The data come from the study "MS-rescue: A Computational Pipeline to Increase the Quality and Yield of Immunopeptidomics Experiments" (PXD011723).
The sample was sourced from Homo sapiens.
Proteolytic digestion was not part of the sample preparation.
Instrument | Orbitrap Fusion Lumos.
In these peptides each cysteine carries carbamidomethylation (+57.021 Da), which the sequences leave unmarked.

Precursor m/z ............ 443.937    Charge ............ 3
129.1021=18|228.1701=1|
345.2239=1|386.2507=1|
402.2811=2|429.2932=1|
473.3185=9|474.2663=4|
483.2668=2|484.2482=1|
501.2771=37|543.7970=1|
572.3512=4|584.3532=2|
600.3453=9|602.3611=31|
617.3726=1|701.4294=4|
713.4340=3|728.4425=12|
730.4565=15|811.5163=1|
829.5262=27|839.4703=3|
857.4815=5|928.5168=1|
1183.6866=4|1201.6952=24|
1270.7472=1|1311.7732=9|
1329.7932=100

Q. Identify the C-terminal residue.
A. It is lysine (K).

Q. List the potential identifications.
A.
- RTKDVKEAVRK, probability 99%

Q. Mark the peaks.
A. y1-H2O 129.10 | internal VK 228.17 | b3 386.25 | y3 402.28 | y4 473.32 | b4-H2O 483.27 | b4-NH3 484.25 | b4 501.28 | a5 572.35 | y5-H2O 584.35 | b5 600.35 | y5 602.36 | y6-NH3 713.43 | b6 728.44 | y6 730.46 | y7-H2O 811.52 | y7 829.53 | b7-H2O 839.47 | b7 857.48 | b8 928.52 | b10 1183.69 | p 1329.79

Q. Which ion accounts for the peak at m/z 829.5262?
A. The ion at m/z 829.5262 is y7, corresponding to the last 7 residues (VKEAVRK), charge 1+.

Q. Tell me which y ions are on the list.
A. y3, y4, y5, y6 and y7.